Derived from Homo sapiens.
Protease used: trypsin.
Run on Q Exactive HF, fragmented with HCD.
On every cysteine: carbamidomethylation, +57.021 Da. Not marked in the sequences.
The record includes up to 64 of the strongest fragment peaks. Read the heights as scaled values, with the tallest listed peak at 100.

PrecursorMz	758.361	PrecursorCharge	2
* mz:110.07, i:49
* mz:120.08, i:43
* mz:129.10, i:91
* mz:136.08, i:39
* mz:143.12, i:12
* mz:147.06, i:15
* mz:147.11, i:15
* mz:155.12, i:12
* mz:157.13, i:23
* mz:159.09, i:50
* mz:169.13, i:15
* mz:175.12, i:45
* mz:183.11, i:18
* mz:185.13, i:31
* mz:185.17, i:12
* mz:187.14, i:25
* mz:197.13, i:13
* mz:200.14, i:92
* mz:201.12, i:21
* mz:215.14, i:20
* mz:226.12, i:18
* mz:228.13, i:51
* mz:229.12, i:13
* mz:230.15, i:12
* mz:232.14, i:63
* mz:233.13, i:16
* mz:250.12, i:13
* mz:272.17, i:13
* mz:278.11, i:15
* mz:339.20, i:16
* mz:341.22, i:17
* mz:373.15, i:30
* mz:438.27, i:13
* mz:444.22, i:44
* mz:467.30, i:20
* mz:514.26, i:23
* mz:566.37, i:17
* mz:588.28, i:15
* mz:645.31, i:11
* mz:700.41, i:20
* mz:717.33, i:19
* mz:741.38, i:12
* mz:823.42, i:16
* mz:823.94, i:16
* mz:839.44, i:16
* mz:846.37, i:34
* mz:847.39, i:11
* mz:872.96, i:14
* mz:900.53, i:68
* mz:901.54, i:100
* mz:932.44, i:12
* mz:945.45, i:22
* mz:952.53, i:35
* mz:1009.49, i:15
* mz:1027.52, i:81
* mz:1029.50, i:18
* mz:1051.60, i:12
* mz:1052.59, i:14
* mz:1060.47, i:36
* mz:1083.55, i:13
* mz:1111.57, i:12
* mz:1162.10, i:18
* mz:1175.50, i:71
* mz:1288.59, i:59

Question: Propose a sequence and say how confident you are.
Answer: NLLDDVEEFHER
Probability: 0.99

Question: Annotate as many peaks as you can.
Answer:
immonium H	110.07
immonium F	120.08
y1	175.12
a2	200.14
b2	228.13
b3	341.22
y4	588.28
y5	717.33
y6	846.37
y7	945.45
y8	1060.47
y9	1175.50
y10	1288.59

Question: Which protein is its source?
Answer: Lysine-specific demethylase 5A (KDM5A, P29375), residues 848 to 859.

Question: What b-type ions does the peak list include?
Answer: b2 and b3.

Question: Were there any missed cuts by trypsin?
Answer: None.

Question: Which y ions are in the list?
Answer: y1, y4, y5, y6, y7, y8, y9 and y10.